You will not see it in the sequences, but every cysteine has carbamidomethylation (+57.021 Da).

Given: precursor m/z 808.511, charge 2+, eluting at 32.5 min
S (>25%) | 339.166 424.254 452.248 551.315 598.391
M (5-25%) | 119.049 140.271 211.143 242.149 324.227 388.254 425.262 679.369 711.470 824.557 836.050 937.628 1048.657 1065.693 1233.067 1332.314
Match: [Gln->pyro-Glu]-QLNLVQILLPILQK (confidence 99%)
Modified residues: cyclisation to pyroglutamate on the N-terminus
Chemical formula: C77H134N18O19
Share of listed intensity explained: 91%
From protein: E3 ubiquitin-protein ligase listerin (rnf160, Q555H8)
Protein's organism: Dictyostelium discoideum
Observed mass: 1615.007 Da
Marked peaks: [(339.166, "b3"), (452.248, "b4"), (598.391, "y5"), (424.254, "a4"), (551.315, "b5"), (388.254, "y3"), (1048.657, "y9-NH3"), (711.470, "y6"), (937.628, "y8"), (824.557, "y7"), (1065.693, "y9"), (211.143, "internal-LP"), (324.227, "internal-LLP"), (679.369, "b6"), (242.149, "internal-QI")]

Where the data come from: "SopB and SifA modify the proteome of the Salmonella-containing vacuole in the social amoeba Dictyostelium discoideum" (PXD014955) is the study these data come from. Species listed for the study: Dictyostelium discoideum and Salmonella enterica subsp. enterica serovar Typhimurium str. 14028S. Conditions of this sample: fraction: gel slice 3. Enzyme used for proteolysis: trypsin. Instrument: Q Exactive (fragmentation by HCD).